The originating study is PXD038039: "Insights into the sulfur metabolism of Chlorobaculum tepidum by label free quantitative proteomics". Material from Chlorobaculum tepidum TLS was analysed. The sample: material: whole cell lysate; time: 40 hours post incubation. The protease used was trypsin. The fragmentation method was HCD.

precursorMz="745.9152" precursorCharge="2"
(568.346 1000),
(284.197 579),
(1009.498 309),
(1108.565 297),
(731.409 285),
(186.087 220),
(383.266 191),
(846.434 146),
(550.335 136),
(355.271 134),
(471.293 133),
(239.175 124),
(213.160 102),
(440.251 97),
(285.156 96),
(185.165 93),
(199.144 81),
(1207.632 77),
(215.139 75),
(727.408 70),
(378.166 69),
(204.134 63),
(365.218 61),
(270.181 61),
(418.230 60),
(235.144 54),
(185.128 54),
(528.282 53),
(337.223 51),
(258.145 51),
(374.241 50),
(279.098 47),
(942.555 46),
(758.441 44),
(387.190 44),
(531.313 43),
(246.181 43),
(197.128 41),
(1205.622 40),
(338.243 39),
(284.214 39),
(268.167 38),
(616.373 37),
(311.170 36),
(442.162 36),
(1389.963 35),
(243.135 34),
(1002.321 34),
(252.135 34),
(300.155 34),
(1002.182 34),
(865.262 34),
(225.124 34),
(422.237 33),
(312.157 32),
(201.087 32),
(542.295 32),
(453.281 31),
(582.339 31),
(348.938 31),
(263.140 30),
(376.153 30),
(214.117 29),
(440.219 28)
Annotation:
ion	m/z
y6+	568.346
b3+	284.197
y9+	1009.498
y10+	1108.565
y7+	731.409
b4+	383.266
y8+	846.434
a4+	355.271
y5+	471.293
int. LV	213.160
int. LV-CO	185.165
int. VV	199.144
y11+	1207.632
int. VYD	378.166
y2+	204.134
int. PPGL	365.218
int. VY-CO	235.144
int. AL	185.128
y4+	374.241
int. YD	279.098
int. PGL	268.167
int. YDY	442.162
int. PPG	252.135
int. PPGLG	422.237
int. VY	263.140
int. DYP	376.153
First choice: VALVVYDYPPGLGK
Certainty: almost certain, 99%
Molecular formula: C72H111N15O19
Calculated mass: 1489.8181 Da
Precursor mass error: -1.5 ppm
Cleavages seen: 9 of 13
From protein: magnesium chelatase (bchH-3, H2VFJ9)
Location: 408-421
Taxon: Chlorobaculum tepidum
Neutral mass: 1489.816 Da
Stretches of unproven order: V1-L3, G11-L12, G13-K14
Apparently also in the isolation window: ANVAEVM(+15.99)NIIGDVK, 2+, precursor 744.89. Ions: b2+ 186.087, y2+ 246.181, b3+ 285.156, y4+ 418.230, y5+ 531.313, y7+ 758.441